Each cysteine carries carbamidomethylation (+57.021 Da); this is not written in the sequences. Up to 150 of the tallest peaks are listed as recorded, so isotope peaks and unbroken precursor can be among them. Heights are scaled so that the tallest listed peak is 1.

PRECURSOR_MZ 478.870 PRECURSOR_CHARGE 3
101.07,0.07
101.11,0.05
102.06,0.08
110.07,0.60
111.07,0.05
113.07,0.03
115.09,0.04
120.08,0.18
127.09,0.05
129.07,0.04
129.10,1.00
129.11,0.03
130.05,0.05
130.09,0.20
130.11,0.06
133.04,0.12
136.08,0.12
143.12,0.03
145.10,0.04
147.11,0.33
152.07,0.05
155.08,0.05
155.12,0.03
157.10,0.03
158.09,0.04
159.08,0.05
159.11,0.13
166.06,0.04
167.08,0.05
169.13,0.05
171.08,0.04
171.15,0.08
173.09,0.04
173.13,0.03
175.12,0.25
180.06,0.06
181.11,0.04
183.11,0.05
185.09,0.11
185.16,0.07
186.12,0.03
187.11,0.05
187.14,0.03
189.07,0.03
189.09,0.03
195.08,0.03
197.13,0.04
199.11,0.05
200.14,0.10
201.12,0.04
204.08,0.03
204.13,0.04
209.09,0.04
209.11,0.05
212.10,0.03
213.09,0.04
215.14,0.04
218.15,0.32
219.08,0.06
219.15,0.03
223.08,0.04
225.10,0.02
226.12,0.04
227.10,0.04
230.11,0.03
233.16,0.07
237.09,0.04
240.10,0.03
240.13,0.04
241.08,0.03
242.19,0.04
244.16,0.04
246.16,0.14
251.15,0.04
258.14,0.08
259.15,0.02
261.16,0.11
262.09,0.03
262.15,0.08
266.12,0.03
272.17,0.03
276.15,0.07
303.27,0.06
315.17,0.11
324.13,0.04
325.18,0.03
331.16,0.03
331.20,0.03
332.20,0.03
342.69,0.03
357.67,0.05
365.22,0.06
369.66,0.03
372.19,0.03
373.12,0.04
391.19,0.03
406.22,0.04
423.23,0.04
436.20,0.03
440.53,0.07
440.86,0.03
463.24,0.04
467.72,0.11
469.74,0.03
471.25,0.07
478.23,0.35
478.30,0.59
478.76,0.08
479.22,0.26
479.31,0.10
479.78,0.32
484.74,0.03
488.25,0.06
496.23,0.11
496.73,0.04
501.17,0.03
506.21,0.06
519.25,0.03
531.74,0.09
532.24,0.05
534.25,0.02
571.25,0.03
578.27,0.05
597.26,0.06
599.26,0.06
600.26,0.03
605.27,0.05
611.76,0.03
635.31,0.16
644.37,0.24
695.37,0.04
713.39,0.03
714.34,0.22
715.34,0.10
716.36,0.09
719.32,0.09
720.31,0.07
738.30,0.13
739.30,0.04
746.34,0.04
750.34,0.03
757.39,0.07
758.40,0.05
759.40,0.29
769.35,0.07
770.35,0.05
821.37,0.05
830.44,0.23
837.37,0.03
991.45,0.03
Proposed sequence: DPCAGPVCDCKR
Confidence: fairly confident
Modified residues: only the fixed ones
Formula: C55H91N19O20S3
Share of listed intensity explained: 13%
Source protein: Voltage-dependent calcium channel subunit alpha-2/delta-1 (CACNA2D1, P54289)
Neutral mass: 1433.588 Da
Order taken from the database: C10-K11
Marked peaks: 175.12: y1; 738.30: y5; 133.04: imm C(cam); 496.23: y8^2; 467.72: y7^2; 185.09: a2; 531.74: y9^2; 440.53: y11^3; 578.27: y4; 532.24: y9^2 isotope; 101.11: imm K; 213.09: b2; 158.09: y1-NH3; 739.30: y5 isotope; 373.12: b3; 496.73: y8^2 isotope; 463.24: y3; 369.66: y5^2; 837.37: y6; 991.45: y8; 611.76: y10^2; 501.17: b5; 195.08: b2-H2O; 129.11: imm R; 440.86: y11^3 isotope

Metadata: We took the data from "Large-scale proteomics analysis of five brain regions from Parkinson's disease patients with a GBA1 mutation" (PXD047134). Origin (species): Homo sapiens. The sample: material: brain tissue; clinical group: idiopathic Parkinson's disease. The proteins had been digested by trypsin. Recorded with HCD fragmentation (instrument: Q Exactive HF).